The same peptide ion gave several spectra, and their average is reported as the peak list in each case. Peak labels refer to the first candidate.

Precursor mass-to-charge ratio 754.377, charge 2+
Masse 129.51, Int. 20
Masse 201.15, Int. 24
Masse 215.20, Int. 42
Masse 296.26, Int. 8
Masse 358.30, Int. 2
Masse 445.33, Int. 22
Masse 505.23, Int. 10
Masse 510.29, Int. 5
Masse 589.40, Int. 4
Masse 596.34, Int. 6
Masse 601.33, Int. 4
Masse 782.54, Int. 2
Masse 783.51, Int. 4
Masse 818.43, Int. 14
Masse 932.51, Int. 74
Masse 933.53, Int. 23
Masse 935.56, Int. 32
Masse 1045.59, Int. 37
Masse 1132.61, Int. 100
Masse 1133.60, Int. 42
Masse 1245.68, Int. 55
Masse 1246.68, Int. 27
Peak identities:
* 1132.61 = y10
* 932.51 = y8
* 1245.68 = y11
* 1133.60 = y10 iso1
* 1045.59 = y9
* 1246.68 = y11 iso1
* 201.15 = y2-NH3
* 933.53 = y8 iso1
* 445.33 = b4-H2O
* 358.30 = b3-H2O
Best candidate: YVISIDDNC(cam)LPAK, 0.90
PTMs: carbamidomethylation on C9
Formula: C66H106N16O22S
Theoretical neutral mass: 1506.7388 Da
Share of listed intensity explained: 73%
Bonds covered: 4 of 12
Stretches of unproven order: Y1-V2, D6-K13

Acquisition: The sample was obtained from Zea mays. Fragmentation by HCD. The fragment scans are low resolution (about ±0.5 m/z).